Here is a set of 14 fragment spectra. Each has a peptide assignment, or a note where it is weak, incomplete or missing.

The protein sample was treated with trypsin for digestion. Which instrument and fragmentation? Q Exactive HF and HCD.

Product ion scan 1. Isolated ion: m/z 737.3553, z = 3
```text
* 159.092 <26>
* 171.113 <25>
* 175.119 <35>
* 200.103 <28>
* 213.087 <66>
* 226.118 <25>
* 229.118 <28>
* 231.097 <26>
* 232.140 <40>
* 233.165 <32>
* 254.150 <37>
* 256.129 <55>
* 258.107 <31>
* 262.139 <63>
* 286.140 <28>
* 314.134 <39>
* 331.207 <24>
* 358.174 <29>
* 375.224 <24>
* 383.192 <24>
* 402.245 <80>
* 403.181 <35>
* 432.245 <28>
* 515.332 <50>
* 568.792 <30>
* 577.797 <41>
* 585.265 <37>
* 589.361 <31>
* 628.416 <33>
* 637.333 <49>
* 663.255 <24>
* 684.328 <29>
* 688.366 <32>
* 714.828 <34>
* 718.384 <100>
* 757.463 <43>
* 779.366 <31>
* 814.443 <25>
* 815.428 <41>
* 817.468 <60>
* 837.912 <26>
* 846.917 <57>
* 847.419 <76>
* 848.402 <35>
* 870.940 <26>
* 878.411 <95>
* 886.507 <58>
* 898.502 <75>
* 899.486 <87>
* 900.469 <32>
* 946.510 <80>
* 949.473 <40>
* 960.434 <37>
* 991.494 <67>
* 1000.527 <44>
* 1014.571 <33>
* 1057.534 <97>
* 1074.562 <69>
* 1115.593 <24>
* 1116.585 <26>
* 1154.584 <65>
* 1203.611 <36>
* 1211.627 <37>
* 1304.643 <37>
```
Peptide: AQESYWAGNSTQEELLAVGR via the M+1 peak
Match confidence: 70%
Also possible: AQESYWAGN(+0.98)STQEELLAVGR, 15%
Assigned peaks for the leading candidate:
159.09 imm W
175.12 y1
200.10 b2
232.14 y2
331.21 y3
402.25 y4
515.33 y5
628.42 y6
757.46 y7
886.51 y8
1014.57 y9
1115.59 y10

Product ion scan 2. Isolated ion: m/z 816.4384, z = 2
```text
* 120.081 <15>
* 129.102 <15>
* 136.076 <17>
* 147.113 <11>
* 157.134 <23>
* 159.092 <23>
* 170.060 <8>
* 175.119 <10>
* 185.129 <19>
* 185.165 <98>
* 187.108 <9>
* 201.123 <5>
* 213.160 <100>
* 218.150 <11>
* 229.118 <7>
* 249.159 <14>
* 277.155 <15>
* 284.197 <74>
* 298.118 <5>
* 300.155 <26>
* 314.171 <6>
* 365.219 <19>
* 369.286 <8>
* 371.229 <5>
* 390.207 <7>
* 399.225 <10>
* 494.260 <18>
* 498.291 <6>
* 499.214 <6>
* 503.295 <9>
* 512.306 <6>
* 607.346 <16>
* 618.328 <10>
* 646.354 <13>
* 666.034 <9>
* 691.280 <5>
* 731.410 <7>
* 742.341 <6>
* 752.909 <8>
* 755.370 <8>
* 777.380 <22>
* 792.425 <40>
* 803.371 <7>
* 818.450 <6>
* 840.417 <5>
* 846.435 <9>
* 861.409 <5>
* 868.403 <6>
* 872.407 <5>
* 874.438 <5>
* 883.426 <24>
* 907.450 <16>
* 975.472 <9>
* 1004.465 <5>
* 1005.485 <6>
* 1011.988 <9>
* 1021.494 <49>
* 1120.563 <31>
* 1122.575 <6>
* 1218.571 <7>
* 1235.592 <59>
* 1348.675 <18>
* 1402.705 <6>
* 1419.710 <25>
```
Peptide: VIAIDVNQ(+0.98)GQLDFAK
Match confidence: 50%
Also possible: VIAIDVNQGQ(+0.98)LDFAK, 45%
Same sequence; the site is what is uncertain.
Assigned peaks for the leading candidate:
120.08 imm F
129.10 y1-18
147.11 y1
157.13 internal-IA-28
185.13 internal-IA
185.17 a2
201.12 y2-17
213.16 b2
218.15 y2
229.12 internal-ID
284.20 b3
300.16 internal-AID
365.22 y3
399.23 internal-AIDV
512.31 b5
907.45 y8
1004.47 y9-17
1021.49 y9
1120.56 y10
1218.57 y11-17
1235.59 y11
1348.68 y12
1419.71 y13

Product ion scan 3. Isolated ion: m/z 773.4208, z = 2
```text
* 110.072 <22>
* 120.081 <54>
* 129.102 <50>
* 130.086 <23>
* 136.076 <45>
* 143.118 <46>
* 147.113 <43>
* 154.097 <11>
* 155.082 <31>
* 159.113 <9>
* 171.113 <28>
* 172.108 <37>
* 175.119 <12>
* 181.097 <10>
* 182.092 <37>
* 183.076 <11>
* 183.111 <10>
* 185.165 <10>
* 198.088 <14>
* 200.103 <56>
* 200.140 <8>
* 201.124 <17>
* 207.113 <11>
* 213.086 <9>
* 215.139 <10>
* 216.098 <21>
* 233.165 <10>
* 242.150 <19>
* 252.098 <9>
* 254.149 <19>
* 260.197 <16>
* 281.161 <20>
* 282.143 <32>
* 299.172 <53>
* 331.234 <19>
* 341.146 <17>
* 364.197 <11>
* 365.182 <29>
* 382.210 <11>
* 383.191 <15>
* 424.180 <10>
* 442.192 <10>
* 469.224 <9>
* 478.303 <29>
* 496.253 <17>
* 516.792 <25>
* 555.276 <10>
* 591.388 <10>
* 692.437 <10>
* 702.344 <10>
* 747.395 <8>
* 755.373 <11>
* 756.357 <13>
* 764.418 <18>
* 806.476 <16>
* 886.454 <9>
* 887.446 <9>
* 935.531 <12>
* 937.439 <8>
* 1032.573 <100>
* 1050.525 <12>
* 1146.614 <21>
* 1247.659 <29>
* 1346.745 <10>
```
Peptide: QAVTNPQ(+0.98)NTLFAIK
Match confidence: 90%
Also possible: QAVTNPQN(+0.98)TLFAIK, 10%
Same sequence; the site is what is uncertain.
Theoretical neutral mass: 1544.8199 Da; Mass error: +4.6 ppm; Residues the ladder does not order: Q1-A2, P6-Q7
Assigned peaks for the leading candidate:
120.08 imm F
129.10 y1-18
130.09 y1-17
143.12 internal-AV-28
147.11 y1
171.11 internal-AV
172.11 a2
182.09 b2-18
183.08 b2-17
183.11 internal-VT-18
198.09 internal-TN-18
200.10 b2
201.12 internal-VT
215.14 internal-TL
216.10 internal-TN
260.20 y2
281.16 b3-18
282.14 b3-17
299.17 b3
331.23 y3
341.15 internal-NPQ(+0.98)
382.21 b4-18
383.19 b4-17
442.19 internal-TNPQ(+0.98)
478.30 y4
496.25 b5-18
516.79 y9^2+
555.28 internal-PQ(+0.98)NTL
591.39 y5
692.44 y6
702.34 internal-PQ(+0.98)NTLF
764.42 precursor-18^2+
806.48 y7
937.44 b9-18
1032.57 y9
1050.53 b10-18
1146.61 y10
1247.66 y11

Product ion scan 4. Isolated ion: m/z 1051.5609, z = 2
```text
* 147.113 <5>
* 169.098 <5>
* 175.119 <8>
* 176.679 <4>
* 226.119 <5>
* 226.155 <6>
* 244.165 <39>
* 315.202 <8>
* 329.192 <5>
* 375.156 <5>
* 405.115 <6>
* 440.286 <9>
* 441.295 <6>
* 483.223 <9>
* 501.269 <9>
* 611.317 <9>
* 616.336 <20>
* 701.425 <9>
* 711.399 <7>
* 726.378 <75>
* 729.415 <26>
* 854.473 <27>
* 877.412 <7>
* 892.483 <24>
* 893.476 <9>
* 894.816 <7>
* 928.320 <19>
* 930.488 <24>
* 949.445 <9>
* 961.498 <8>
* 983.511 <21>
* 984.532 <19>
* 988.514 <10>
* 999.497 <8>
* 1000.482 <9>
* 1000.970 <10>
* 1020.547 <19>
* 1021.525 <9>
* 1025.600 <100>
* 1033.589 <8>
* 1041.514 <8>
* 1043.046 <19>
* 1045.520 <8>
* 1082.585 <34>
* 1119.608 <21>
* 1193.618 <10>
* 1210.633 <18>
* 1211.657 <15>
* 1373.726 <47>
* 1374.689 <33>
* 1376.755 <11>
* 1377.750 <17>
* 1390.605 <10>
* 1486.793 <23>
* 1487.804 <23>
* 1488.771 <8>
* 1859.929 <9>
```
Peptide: KTESGLLYQVEKPGT(+27.99)GAAPK
Match confidence: 85%
Theoretical neutral mass: 2101.1055 Da; Mass error: +0.8 ppm; Residues the ladder does not order: K1-L6, P13-A17
Assigned peaks:
147.11 y1
169.10 internal-AP
226.16 y2-18
244.17 y2
315.20 y3
483.22 internal-PGT(+27.99)GAA
611.32 y7-18
616.34 b6
701.43 a7
711.40 b7-18
726.38 y8
729.42 b7
854.47 y9
892.48 b8
983.51 y10
1020.55 b9
1043.05 precursor-17^2+
1082.59 y11
1119.61 b10
1193.62 y12-17
1210.63 y12
1373.73 y13
1376.76 b12
1377.75 b12 isotope
1486.79 y14
1487.80 y14 isotope

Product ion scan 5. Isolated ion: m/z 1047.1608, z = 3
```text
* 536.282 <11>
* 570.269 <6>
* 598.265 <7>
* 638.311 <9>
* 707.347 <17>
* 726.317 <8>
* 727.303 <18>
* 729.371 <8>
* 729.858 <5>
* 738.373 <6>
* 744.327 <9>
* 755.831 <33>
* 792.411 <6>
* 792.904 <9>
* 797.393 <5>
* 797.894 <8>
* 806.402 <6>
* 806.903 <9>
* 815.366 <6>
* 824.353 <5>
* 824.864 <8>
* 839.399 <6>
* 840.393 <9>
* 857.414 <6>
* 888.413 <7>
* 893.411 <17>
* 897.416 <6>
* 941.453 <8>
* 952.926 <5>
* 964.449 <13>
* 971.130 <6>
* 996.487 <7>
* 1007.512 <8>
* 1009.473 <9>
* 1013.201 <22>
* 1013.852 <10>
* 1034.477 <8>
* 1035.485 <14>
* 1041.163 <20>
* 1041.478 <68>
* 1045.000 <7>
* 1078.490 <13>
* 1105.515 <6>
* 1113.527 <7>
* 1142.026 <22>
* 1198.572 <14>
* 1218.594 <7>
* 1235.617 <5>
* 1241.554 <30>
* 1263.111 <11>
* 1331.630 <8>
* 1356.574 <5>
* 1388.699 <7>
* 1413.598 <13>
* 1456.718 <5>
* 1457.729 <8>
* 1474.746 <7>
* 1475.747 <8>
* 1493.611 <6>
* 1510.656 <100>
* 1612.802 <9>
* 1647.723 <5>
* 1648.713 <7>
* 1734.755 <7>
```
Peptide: (+42.01)-ADC(+57.02)LLYANGRTGNTDSLGLENVGLESDSR
Match confidence: 25%
Assigned peaks:
638.31 y12^2+
729.37 y14-18^2+
729.86 y14-17^2+
738.37 y14^2+
824.35 b15-17^2+
952.93 b18-17^2+
971.13 y27^3+
1009.47 b19-17^2+
1041.16 precursor-18^3+
1041.48 precursor-17^3+
1105.52 y10
1218.59 y11
1263.11 y24^2+
1388.70 y13
1457.73 y14-18
1475.75 y14
1647.72 b15-17
1648.71 b15-17 isotope
1734.76 b16-17

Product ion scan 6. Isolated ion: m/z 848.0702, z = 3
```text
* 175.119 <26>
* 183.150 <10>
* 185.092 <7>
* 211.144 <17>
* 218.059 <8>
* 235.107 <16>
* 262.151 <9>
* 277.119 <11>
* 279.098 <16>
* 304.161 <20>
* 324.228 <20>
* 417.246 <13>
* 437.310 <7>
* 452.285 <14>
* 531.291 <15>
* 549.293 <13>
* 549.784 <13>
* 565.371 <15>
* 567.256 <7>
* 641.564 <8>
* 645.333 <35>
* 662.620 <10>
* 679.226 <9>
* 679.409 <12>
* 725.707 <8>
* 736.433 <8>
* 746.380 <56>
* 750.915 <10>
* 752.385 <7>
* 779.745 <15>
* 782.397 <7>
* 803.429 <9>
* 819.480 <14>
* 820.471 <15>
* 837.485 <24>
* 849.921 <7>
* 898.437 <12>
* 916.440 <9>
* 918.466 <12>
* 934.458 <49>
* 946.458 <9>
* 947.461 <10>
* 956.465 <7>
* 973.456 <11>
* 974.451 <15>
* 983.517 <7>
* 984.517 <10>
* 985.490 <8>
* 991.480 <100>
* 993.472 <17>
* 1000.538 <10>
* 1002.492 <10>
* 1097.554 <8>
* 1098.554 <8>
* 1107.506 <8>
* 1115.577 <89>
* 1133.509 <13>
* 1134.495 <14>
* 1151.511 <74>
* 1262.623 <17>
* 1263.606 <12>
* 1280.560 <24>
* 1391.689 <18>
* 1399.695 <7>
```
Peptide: unknown

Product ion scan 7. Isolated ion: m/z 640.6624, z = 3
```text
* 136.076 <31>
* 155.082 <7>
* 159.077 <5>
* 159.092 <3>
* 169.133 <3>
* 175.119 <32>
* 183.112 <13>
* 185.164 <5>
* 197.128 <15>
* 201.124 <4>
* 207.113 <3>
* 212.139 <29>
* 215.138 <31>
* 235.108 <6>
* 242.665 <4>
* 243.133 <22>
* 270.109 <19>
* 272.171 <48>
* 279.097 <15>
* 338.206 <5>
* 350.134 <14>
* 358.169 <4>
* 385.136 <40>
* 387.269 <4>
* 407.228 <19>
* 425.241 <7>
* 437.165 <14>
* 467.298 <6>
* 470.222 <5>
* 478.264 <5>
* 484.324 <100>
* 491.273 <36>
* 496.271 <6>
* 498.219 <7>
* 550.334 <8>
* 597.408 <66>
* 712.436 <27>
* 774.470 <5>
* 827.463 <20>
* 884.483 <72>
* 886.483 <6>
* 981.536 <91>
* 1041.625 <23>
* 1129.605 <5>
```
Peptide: ELLSAYDFPGDDLPVVR(+14.02)
Match confidence: 30%
Assigned peaks:
136.08 imm Y
155.08 internal-PG
159.08 internal-SA
169.13 internal-PV-28
183.11 internal-LS-18
197.13 internal-PV
201.12 internal-LS
207.11 internal-AY-28
215.14 a2
235.11 internal-AY
242.67 y4^2+
243.13 b2
270.11 internal-PGD
279.10 internal-YD
338.21 b3-18
350.13 internal-AYD
385.14 internal-PGDD
387.27 y3
425.24 b4-18
437.17 internal-SAYD
467.30 y4-17
484.32 y4
491.27 y9^2+
498.22 internal-PGDDL
597.41 y5
712.44 y6
827.46 y7
884.48 y8
981.54 y9

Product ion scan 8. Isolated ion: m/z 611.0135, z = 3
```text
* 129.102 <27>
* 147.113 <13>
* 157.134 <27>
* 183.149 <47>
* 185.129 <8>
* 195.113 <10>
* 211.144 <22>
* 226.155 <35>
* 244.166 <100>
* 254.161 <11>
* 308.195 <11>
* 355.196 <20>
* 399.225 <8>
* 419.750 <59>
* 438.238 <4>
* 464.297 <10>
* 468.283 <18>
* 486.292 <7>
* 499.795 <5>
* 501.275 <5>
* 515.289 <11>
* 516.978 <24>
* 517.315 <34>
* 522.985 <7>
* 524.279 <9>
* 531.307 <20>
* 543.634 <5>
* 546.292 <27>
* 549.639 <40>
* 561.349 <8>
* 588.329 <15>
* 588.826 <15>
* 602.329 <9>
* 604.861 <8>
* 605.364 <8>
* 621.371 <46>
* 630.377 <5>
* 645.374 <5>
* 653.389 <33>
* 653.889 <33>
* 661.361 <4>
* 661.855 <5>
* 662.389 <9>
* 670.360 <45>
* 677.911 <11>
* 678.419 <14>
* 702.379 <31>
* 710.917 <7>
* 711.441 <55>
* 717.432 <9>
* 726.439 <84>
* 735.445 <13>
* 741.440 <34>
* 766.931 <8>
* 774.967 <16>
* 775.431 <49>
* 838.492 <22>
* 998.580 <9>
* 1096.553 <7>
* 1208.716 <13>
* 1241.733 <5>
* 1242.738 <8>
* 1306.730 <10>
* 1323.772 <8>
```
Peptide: no confident match

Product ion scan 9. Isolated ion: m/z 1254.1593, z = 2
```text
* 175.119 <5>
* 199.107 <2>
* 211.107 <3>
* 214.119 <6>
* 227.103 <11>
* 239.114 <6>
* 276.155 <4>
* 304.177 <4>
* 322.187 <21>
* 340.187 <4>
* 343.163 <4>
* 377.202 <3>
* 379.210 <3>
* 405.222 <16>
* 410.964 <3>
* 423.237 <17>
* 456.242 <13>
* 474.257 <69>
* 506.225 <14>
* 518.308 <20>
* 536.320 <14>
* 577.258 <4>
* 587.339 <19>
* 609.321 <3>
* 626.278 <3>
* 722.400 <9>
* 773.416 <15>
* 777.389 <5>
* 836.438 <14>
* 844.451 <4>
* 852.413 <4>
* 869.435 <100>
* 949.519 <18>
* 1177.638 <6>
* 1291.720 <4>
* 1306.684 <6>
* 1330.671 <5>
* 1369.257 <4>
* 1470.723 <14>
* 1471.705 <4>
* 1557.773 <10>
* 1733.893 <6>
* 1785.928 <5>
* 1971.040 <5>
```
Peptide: AIHTLWNILDELDQAWLPTEK via the M+1 peak
Match confidence: 99%
Theoretical neutral mass: 2505.2904 Da; Residues the ladder does not order: A1-H3, L9-D10, L12-Q14, E20-K21
Assigned peaks:
199.11 internal-PT
239.11 internal-HT
276.16 y2
304.18 b3-18
322.19 b3
377.20 y3
405.22 b4-18
423.24 b4
456.24 y4-18
474.26 y4
518.31 b5-18
536.32 b5
587.34 y5
722.40 b6
773.42 y6
836.44 b7
844.45 y7
949.52 b8
1177.64 b10
1306.68 b11
1557.77 y13
1733.89 b15

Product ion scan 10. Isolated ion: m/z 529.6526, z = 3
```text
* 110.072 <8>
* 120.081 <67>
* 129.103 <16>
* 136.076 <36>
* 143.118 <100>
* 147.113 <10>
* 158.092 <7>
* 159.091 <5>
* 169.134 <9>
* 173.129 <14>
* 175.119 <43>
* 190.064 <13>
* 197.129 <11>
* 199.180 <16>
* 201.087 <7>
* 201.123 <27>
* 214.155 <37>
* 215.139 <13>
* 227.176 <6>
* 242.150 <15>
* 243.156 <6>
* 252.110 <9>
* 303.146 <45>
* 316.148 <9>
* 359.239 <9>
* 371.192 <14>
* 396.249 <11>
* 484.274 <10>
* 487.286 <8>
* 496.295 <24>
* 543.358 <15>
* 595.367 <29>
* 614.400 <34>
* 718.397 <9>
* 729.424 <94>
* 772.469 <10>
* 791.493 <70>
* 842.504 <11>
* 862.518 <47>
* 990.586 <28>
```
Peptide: (+57.02)-LAELLQAPVVHALR
Match confidence: 70%
Assigned peaks:
110.07 imm H
143.12 a1
158.09 y1-17
169.13 internal-PV-28
175.12 y1
197.13 internal-PV
199.18 internal-LL-28
201.09 internal-AE
214.16 a2
227.18 internal-LL
242.15 b2
359.24 y3
371.19 b3
396.25 y7^2+
484.27 b4
487.29 y9-17^2+
496.30 y4
595.37 y5
791.49 y7
862.52 y8
990.59 y9

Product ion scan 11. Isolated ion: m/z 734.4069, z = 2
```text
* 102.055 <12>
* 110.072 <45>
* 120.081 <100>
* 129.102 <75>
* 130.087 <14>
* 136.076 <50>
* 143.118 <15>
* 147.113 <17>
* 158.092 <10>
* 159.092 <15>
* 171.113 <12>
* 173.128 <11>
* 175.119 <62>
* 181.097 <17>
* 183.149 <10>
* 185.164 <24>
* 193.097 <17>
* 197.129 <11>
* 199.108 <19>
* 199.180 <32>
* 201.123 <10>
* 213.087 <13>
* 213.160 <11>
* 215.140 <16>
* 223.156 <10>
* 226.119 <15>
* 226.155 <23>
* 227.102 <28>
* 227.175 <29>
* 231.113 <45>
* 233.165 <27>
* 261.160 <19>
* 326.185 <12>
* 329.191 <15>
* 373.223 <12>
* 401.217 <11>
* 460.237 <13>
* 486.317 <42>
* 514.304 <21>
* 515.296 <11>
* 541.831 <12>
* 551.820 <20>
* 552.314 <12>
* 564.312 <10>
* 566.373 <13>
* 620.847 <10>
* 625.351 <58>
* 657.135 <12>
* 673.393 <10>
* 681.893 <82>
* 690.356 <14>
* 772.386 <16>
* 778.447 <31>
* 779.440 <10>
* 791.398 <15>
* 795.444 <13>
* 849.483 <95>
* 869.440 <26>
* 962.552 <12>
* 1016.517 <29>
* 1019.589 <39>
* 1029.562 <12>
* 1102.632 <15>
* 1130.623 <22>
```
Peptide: IFM(+57.02)GLATLFLER
Match confidence: 55%
Also possible: (+57.02)-IFMGLATLFLER, 20%
Same sequence; the site is what is uncertain.
Assigned peaks for the leading candidate:
102.06 imm E
120.08 imm F
158.09 y1-17
175.12 y1
233.17 a2
261.16 b2
564.31 y4
690.36 b6
778.45 y6
849.48 y7
1019.59 y9

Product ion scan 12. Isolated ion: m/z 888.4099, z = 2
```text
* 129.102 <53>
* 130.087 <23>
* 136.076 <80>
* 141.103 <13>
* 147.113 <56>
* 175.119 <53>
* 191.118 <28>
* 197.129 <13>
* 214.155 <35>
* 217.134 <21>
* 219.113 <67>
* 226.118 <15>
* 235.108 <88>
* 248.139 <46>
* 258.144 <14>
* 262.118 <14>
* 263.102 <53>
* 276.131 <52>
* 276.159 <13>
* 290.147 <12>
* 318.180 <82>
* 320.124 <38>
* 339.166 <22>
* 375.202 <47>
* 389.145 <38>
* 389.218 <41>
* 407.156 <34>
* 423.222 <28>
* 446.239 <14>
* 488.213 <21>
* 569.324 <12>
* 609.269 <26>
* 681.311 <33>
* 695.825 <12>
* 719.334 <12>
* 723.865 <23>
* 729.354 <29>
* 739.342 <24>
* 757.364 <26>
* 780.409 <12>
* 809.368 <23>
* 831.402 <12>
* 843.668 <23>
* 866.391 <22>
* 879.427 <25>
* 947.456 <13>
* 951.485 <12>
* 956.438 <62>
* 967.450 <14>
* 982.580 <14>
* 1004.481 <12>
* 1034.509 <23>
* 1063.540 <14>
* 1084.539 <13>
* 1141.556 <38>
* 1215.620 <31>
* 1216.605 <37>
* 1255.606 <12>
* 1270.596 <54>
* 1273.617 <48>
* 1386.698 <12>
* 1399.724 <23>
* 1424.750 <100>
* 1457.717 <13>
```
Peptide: DFGSVEK(+57.02)FQEEFEK
Match confidence: 65%
Also possible: DFGSVE(+57.02)KFQEEFEK, 10%
Same sequence; the site is what is uncertain.
Assigned peaks for the leading candidate:
129.10 y1-18
130.09 y1-17
147.11 y1
235.11 a2
258.14 y2-18
263.10 b2
276.16 y2
320.12 b3
389.15 b4-18
407.16 b4
423.22 y3
488.21 b5-18
681.31 y5
757.36 y12^2+
809.37 y6
956.44 y7
967.45 b8
1141.56 y8
1270.60 y9

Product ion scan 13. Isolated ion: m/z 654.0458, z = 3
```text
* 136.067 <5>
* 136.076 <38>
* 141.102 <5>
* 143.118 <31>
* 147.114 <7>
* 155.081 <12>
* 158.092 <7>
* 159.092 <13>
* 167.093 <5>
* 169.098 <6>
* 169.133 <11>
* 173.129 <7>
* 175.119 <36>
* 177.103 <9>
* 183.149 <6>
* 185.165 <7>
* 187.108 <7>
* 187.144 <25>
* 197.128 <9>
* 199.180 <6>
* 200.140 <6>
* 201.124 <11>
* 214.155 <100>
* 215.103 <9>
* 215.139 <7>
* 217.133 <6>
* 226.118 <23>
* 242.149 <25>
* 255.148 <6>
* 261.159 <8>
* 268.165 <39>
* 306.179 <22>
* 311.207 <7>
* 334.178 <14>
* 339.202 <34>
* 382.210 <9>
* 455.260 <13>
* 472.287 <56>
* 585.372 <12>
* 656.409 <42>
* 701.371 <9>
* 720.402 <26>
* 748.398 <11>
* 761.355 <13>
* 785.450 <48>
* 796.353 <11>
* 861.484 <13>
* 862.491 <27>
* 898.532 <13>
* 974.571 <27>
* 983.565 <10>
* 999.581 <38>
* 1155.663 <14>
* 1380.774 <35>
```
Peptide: (+57.02)-ALPGLAPQGVTIEALPSIR
Match confidence: 70%
Assigned peaks:
141.10 internal-AP-28
155.08 internal-PG
158.09 y1-17
169.10 internal-AP
173.13 internal-VT-28
175.12 y1
187.14 internal-TI-28
197.13 internal-TI-18
201.12 internal-VT
214.16 a2
215.14 internal-TI
226.12 internal-PQ
242.15 b2
268.17 internal-LPG
311.21 a3
339.20 b3
382.21 internal-PQGV
455.26 y4-17
472.29 y4
585.37 y5
656.41 y6
785.45 y7
898.53 y8
999.58 y9
1155.66 y11
1380.77 y13

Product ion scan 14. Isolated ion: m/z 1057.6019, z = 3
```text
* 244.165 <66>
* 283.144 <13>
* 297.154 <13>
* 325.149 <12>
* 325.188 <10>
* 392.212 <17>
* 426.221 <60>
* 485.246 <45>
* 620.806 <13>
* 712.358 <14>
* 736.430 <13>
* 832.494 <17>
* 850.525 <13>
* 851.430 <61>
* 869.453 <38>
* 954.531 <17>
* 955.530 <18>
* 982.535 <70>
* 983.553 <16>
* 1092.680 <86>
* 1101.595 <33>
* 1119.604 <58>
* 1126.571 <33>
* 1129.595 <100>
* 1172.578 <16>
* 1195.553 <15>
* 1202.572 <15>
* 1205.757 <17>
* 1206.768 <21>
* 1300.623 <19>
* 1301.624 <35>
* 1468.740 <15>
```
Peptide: unassigned